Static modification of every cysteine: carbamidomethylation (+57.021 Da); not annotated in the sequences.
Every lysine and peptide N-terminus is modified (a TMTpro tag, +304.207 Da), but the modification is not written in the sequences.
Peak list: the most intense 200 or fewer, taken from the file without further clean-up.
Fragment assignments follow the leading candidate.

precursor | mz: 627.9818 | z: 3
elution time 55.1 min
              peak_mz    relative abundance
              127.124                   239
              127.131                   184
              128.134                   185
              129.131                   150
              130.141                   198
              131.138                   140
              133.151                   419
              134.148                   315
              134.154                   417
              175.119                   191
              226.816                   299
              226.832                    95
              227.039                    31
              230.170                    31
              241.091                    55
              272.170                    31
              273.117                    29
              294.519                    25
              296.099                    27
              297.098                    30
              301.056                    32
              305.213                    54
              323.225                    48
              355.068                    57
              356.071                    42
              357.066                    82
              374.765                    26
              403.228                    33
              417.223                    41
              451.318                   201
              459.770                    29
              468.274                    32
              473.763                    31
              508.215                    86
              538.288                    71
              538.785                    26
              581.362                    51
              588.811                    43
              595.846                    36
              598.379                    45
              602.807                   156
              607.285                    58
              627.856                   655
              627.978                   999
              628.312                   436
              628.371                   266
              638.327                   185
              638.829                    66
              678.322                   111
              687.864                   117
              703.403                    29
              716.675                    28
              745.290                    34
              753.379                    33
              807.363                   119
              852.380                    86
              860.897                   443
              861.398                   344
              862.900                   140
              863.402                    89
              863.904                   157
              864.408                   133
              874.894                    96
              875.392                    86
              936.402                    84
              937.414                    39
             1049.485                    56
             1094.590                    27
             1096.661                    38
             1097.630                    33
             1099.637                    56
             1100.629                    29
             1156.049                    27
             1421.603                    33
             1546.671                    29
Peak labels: 175.119 -> y1, 508.215 -> y4, 607.285 -> y5, 678.322 -> y6, 807.363 -> y7, 936.402 -> y8, 1049.485 -> y9, 1421.603 -> y12, 417.223 -> b4^2+, 473.763 -> b5^2+, 538.288 -> b6^2+, 602.807 -> b7^2+, 638.327 -> b8^2+, 687.864 -> b9^2+, 753.379 -> b10^2+, 273.117 -> y2-NH3, 627.978 -> prec^3+, 305.213 -> tag ion, 127.124 -> tag reporter, 127.131 -> tag reporter, 128.134 -> tag reporter, 129.131 -> tag reporter, 130.141 -> tag reporter, 131.138 -> tag reporter, 133.151 -> tag reporter, 134.148 -> tag reporter, 134.154 -> tag reporter, 538.785 -> b6^2+ isotope, 628.312 -> prec^3+ isotope, 638.829 -> b8^2+ isotope, 937.414 -> y8 isotope
Sequences that fit:
  RENELEEAVMSDR (confidence 99%)
Mods: only the fixed ones
Chemical formula: C70[13C]7H129N21[15N]2O29S
Error: +0.7 ppm
Share of listed intensity explained: 56%
Bond coverage: 9 of 12
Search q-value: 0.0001
Precursor neutral mass: 1880.924 Da
Stretches of unproven order: E2-E4, S11-D12

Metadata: Digestion: trypsin. Instrument: Orbitrap Fusion Lumos.